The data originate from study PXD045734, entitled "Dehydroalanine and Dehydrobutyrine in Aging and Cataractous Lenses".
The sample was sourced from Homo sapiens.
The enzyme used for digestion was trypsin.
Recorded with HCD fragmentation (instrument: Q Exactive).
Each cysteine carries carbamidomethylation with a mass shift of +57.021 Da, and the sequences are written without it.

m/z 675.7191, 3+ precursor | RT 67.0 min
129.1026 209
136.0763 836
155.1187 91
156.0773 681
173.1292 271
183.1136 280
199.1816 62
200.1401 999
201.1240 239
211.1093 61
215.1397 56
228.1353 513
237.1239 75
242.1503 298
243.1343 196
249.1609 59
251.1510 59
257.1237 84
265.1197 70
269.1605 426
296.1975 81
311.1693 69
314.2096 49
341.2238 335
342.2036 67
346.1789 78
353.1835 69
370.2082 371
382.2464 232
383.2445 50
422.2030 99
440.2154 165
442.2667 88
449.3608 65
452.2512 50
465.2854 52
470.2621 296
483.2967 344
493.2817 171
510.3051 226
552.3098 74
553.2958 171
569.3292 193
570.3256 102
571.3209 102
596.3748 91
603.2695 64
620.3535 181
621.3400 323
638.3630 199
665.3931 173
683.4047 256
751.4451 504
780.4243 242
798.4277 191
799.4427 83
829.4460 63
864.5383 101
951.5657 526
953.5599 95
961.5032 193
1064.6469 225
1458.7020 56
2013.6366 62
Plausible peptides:
1. NLLEVQTYISILQQIIH (0.99)
Monoisotopic mass: 2024.1306 Da; Bonds covered: 13 of 16
Peak assignments: 200.1401 a2, 136.0763 immonium Y, 156.0773 y1, 951.5657 y8, 228.1353 b2, 751.4451 y6, 269.1605 y2, 370.2082 int(LQQ), 483.2967 int(ILQQ), 341.2238 b3, 621.3400 y5-NH3, 242.1503 int(LQ), 470.2621 b4, 183.1136 int(IS-H2O), 173.1292 int(IS-CO), 780.4243 b7-H2O, 201.1240 int(IS), 382.2464 y3, 510.3051 y4, 1064.6469 y9, 638.3630 y5, 243.1343 int(LE), 569.3292 b5, 961.5032 b8, 493.2817 y4-NH3, 864.5383 y7, 442.2667 a4, 257.1237 int(QQ), 296.1975 int(ISI-H2O), 237.1239 int(TY-CO), 552.3098 b5-NH3, 265.1197 int(TY), 311.1693 y5-NH3^2, 342.2036 int(LEV), 211.1093 b2-NH3, 251.1510 y2-H2O, 215.1397 int(LE-CO), 452.2512 b4-H2O, 314.2096 int(ISI)